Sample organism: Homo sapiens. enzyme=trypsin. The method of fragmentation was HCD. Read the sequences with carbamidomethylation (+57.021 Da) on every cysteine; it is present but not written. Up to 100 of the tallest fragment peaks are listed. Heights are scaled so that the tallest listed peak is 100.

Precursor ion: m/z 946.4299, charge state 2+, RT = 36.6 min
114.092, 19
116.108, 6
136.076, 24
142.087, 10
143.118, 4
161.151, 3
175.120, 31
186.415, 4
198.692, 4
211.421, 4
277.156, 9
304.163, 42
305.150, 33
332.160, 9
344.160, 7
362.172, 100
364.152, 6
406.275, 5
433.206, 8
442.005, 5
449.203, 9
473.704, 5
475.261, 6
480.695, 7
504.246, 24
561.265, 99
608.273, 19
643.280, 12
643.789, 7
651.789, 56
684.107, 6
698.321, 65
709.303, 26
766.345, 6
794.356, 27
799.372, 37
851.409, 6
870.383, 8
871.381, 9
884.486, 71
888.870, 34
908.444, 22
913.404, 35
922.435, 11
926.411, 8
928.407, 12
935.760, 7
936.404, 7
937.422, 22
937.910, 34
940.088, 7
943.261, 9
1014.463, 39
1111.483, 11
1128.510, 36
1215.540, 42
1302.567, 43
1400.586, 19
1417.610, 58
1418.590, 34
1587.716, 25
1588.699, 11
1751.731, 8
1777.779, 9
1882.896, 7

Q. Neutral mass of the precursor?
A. 1890.845 Da, which is the difference m/z − 1.00728 multiplied by 2.

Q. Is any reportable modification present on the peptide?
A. Yes, namely acetylation on the N-terminus.

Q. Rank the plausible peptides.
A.
  [Acetyl]-VYGIDSSNTNTHGAEER, near certain

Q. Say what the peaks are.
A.
175.120 → y1 +R
304.163 → y2 +E
433.206 → y3 +E
504.246 → y4 +A
561.265 → y5 +G
698.321 → y6 +H
799.372 → y7 +T
1014.463 → y9 +TN
1128.510 → y10 +N
1215.540 → y11 +S
608.273 → y11²⁺
1302.567 → y12 +S
651.789 → y12²⁺
1417.610 → y13 +D
709.303 → y13²⁺
1587.716 → y15 +GI
794.356 → y15²⁺
142.087 → b1 +[Acetyl]-V
305.150 → b2 +Y
362.172 → b3 +G
475.261 → b4 +I
1588.699 → b15
1111.483 → y10-NH3
643.280 → y12-NH3²⁺
344.160 → b3-H2O
114.092 → a1
277.156 → a2
937.422 → p-H2O²⁺
937.910 → p-NH3²⁺
449.203 → int. YGID
136.076 → Y immonium

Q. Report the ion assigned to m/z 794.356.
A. The ion y15²⁺ gives the peak at m/z 794.356; it corresponds to the last 15 residues (GIDSSNTNTHGAEER), charge 2+.

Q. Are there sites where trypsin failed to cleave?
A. There are none.

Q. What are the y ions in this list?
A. y1, y2, y3, y4, y5, y6, y7, y9, y10, y11, y12, y13 and y15.